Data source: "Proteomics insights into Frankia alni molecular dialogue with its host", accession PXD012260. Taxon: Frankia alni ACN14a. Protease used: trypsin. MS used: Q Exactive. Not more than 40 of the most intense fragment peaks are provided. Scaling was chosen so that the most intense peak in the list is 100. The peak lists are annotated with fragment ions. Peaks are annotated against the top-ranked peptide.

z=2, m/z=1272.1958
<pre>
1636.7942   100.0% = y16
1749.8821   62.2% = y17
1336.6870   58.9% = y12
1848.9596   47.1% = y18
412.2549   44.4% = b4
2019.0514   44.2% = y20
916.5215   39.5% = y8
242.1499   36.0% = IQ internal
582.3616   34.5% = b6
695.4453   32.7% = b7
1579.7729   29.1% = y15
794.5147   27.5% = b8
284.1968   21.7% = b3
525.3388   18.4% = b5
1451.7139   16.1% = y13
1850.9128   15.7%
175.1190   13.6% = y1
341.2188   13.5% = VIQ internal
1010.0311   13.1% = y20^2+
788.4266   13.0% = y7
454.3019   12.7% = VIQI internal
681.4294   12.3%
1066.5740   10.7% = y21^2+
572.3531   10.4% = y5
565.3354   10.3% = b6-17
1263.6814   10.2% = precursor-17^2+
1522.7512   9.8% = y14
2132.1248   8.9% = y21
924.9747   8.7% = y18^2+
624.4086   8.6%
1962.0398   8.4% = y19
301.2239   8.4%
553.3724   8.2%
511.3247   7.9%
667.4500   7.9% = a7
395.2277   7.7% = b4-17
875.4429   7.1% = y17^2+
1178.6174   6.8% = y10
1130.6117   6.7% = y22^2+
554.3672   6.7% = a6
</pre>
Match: AVIQIGIVIGGADGTFDKSEQAVVR
Chance of being right: 99%
Mods: none
Share of listed intensity explained: 93%
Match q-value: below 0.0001
Stretches of unproven order: A1-I3, G14-T15, F16-D17, S19-E20, Q21-V24